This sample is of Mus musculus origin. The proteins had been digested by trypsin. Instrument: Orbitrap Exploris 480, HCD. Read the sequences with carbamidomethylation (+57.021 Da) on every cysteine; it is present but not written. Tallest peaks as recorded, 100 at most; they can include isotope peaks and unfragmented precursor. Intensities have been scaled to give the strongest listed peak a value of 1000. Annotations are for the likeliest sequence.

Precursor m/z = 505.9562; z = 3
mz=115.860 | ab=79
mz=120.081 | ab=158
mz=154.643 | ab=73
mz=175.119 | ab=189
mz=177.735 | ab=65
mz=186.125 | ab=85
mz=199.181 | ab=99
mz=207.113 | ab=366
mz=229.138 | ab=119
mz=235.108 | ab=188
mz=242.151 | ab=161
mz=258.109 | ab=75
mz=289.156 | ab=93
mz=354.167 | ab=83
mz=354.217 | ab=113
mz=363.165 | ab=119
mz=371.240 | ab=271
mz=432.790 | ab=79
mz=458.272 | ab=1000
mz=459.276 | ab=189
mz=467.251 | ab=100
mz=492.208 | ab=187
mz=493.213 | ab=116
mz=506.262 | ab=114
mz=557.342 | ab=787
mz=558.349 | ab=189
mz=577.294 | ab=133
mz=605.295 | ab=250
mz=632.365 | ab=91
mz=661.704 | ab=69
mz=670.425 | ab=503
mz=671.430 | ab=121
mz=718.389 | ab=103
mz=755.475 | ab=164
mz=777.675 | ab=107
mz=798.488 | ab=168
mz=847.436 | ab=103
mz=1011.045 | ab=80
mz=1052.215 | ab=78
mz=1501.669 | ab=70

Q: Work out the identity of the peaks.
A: 175.119: y1 +R, 371.240: y3 +PV, 186.125: y3++, 458.272: y4 +S, 557.342: y5 +V, 670.425: y6 +I, 798.488: y7 +Q, 235.108: b2 +SF, 363.165: b3 +Q, 492.208: b4 +E, 605.295: b5 +I, 354.217: y3-NH3, 632.365: y11-H2O++, 207.113: a2, 242.151: int LQ, 258.109: int QE, 120.081: imm F, 459.276: y4 isotope, 493.213: b4 isotope, 558.349: y5 isotope, 671.430: y6 isotope

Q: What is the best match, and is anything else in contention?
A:
  SFQEILQIVSPVR - very strong

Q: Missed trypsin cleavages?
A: No missed sites.

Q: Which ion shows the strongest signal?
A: m/z 458.272, ion y4, the last 4 residues (SPVR), charge 1+.

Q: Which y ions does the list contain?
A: y1, y3, y4, y5, y6 and y7.